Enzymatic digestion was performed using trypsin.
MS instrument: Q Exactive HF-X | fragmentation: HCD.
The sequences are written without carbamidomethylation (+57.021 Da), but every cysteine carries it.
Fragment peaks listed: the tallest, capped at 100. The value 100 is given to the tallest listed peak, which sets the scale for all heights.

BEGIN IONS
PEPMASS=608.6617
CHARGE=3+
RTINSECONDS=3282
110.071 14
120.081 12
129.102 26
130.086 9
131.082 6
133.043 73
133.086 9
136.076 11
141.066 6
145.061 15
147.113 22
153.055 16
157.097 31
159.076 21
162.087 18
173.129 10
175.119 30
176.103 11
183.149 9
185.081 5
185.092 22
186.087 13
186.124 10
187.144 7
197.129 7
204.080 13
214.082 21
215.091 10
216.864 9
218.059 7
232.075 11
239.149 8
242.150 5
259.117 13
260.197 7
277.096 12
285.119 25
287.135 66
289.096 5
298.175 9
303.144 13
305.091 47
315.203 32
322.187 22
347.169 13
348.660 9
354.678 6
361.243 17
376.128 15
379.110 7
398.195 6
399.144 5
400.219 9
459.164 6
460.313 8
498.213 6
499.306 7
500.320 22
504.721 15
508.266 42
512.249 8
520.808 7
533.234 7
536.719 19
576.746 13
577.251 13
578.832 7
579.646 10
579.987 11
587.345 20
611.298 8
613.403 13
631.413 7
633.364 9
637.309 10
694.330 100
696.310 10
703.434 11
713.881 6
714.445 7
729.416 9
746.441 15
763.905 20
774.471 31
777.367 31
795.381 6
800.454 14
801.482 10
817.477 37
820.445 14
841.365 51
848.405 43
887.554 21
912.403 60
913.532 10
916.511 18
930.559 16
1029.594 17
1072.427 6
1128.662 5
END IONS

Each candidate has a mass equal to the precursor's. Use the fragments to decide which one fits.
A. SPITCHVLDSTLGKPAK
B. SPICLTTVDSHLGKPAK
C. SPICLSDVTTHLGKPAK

Pick A, SPITCHVLDSTLGKPAK. The counts of b and y ions that match are 19 for A, 8 for B and 8 for C.

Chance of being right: 0.99
Labelled peaks:
Imm-H 110.071
y1-H2O 129.102
y1-NH3 130.086
Imm-C(cam) 133.043
y1 147.113
a2 157.097
b2 185.092
y5-NH3 2+ 242.150
b3 298.175
y3 315.203
b6 2+ 348.660
b7 2+ 398.195
int(TCH) 399.144
int(TCHV) 498.213
y5 500.320
b9 2+ 512.249
y16 3+ 579.646
y6 613.403
y12 2+ 633.364
b6 696.310
y7 714.445
y14 2+ 763.905
b7-H2O 777.367
b7 795.381
y8 801.482
y15 2+ 820.445
y9 916.511
y10 1029.594
y11 1128.662